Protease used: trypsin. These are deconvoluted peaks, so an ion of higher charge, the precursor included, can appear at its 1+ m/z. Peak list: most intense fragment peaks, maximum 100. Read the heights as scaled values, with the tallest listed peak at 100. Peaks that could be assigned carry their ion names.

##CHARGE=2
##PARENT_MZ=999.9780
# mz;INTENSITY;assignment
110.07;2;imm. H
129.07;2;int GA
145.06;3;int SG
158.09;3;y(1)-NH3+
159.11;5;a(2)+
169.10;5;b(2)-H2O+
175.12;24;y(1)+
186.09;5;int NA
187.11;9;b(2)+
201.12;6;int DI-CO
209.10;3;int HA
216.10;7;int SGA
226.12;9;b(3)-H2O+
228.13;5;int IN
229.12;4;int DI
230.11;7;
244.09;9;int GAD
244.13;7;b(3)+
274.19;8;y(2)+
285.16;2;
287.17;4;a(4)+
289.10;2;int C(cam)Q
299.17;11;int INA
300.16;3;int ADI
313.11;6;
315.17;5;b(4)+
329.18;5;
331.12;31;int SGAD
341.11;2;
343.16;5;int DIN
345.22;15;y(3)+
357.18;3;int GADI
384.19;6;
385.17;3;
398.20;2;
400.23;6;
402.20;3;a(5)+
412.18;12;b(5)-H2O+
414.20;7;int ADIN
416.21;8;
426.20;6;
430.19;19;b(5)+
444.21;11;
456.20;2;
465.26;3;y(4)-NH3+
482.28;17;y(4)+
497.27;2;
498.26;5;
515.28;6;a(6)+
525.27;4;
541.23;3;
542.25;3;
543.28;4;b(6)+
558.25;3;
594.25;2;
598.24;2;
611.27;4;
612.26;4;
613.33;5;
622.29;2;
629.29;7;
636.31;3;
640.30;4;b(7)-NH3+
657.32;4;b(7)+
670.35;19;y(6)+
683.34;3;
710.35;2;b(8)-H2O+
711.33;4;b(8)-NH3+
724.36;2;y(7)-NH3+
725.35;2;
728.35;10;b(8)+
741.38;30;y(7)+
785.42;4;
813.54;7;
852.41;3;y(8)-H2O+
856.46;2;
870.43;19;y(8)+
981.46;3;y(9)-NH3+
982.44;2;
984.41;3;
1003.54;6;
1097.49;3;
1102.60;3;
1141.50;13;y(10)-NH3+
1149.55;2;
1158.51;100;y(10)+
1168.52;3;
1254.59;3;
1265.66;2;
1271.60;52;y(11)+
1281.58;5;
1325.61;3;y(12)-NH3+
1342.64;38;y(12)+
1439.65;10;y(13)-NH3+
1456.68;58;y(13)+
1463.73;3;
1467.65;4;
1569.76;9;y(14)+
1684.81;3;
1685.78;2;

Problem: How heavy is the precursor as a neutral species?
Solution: It is 1997.941 Da, since (m/z − 1.00728) × 2 gives that value.

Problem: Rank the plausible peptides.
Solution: VSGADINAIC(cam)QEAGMHAVR
Confidence: high, 99%

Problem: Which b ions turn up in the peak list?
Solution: b2, b3, b4, b5, b6, b7 and b8.